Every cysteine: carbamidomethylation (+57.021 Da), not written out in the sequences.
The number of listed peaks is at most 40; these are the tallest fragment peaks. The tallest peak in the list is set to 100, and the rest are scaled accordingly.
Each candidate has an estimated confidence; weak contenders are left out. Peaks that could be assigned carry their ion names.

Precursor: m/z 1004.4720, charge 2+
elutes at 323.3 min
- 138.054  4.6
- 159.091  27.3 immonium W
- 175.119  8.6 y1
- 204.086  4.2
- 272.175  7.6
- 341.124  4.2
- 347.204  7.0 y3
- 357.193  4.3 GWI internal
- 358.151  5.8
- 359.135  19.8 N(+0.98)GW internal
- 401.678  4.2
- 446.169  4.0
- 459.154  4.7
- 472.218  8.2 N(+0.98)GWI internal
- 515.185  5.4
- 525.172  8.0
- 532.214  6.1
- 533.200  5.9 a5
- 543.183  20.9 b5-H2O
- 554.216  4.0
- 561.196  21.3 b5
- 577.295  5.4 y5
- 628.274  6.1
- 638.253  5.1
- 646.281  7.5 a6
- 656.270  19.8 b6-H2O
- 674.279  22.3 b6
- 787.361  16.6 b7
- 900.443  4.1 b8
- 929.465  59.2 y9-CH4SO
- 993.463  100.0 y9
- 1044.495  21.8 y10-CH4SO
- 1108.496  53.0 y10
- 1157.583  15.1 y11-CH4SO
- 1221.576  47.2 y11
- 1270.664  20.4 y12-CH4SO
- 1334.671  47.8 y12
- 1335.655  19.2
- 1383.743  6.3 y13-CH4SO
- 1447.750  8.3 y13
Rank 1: SDN(+0.98)GWIIIDPM(+15.99)TATETAR (fairly high, 85%)
PTMs: deamidation on N3 and oxidation on M11
Source protein: Metallo-beta-lactamase domain-containing protein (TRIADDRAFT_37642, B3RTI2)
Position in protein: 118-135
Neutral mass: 2006.929 Da
Order not shown by the fragments: S1-W5, P10-A13, T14-E15, T16-A17

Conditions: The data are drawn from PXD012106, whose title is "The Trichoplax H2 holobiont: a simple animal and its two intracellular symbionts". The biological material was derived from Trichoplax sp. H2. Sample conditions: material: whole animals. The proteins underwent trypsin digestion. Measured on Q Exactive (HCD).